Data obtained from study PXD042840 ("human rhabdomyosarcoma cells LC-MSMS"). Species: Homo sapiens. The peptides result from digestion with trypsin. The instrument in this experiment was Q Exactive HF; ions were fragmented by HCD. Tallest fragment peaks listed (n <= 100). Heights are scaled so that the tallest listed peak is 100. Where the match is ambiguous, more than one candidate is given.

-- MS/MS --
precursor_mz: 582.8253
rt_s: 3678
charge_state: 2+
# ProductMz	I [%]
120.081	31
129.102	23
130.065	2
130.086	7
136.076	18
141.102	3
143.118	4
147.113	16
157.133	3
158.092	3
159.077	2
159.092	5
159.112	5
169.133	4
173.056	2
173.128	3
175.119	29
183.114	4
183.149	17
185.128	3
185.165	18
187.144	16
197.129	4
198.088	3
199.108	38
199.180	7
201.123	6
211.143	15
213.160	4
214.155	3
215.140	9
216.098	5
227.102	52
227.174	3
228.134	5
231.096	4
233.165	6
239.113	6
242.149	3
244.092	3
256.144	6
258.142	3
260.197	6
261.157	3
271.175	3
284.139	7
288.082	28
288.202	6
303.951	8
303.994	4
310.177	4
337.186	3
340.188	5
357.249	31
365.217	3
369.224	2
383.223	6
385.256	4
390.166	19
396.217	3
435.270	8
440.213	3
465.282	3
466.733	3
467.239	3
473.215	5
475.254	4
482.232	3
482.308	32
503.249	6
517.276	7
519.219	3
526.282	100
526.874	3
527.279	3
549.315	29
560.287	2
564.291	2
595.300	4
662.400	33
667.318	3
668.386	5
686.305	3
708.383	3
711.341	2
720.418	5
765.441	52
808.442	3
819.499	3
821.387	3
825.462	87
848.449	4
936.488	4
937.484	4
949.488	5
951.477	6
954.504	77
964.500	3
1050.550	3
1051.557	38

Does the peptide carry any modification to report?
No modification to report.

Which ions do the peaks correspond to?
120.08 -> immonium F | 136.08 -> immonium Y | 158.09 -> y1-17 | 175.12 -> y1 | 183.15 -> a2 | 199.11 -> internal-PE-28 | 211.14 -> b2 | 227.10 -> internal-PE | 228.13 -> internal-LN | 233.17 -> internal-FI-28 | 261.16 -> internal-FI | 271.18 -> y2-17 | 288.20 -> y2 | 340.19 -> b3 | 390.17 -> internal-PEY | 435.27 -> y3 | 475.25 -> a4 | 503.25 -> b4 | 517.28 -> y8-18(2+) | 526.28 -> y8(2+) | 549.32 -> y4 | 662.40 -> y5 | 808.44 -> y6-17 | 825.46 -> y6 | 936.49 -> y7-18 | 937.48 -> y7-17 | 954.50 -> y7 | 1051.56 -> y8

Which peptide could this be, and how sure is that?
IPEYLNFIR [very high, 99%]

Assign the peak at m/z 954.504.
The m/z 954.504 peak is y7, meaning the last 7 residues (EYLNFIR), charge 1+.

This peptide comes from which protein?
Putative heat shock protein HSP 90-alpha A4 (HSP90AA4P, Q58FG1), residues 182 to 190 (other genes whose proteins hold it: 2).

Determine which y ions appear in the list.
y1, y2, y3, y4, y5, y6, y7 and y8.

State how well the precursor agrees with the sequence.
The theoretical m/z is 582.8242, which gives an error of +1.8 ppm.